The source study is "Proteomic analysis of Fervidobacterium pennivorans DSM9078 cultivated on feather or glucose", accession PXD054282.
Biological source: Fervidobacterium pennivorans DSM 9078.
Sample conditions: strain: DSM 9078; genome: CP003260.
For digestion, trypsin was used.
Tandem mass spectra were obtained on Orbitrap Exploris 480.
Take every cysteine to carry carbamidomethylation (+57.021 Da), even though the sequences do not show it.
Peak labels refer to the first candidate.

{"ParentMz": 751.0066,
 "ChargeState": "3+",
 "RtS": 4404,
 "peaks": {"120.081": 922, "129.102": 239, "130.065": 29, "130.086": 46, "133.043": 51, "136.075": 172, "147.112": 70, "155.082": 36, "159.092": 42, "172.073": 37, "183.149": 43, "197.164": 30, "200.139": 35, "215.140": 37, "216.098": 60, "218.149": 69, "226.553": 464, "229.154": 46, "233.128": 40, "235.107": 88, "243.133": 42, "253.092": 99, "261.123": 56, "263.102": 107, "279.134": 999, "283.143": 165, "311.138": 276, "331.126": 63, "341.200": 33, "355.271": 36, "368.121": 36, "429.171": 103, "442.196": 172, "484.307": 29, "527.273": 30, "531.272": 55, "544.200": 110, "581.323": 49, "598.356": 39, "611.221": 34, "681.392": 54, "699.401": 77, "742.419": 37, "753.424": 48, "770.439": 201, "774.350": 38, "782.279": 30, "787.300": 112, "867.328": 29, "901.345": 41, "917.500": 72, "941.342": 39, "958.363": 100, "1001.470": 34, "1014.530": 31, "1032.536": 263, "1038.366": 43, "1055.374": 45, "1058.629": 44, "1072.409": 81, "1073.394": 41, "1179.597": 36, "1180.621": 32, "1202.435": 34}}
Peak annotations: {"immonium F": 120.08, "immonium W": 159.09, "b6-H2O²⁺": 341.20, "b3": 355.27, "int. DHD": 368.12, "y4": 429.17, "b4": 484.31, "y5": 544.20, "b5-NH3": 581.32, "b5": 598.36, "b6-H2O": 681.39, "b6": 699.40, "b7": 770.44, "y7": 787.30, "y8": 901.35, "b8": 917.50, "y9-NH3": 941.34, "y9": 958.36, "b9-H2O": 1014.53, "b9": 1032.54, "y10-NH3": 1055.37, "y10": 1072.41, "b10": 1179.60, "y11-NH3": 1202.44}
Possible identities:
* KLLENTAFDFNGNGWDHDTG: 99%
Monoisotopic mass: 2249.9978 Da
Precursor error: +0.1 ppm
Cleavages seen: 13 of 19
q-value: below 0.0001
Source protein: Fervidolysin (fls, Q93LQ6)
Protein positions: 436-455
Organism: Fervidobacterium pennivorans
Termini: one end was not made by the enzyme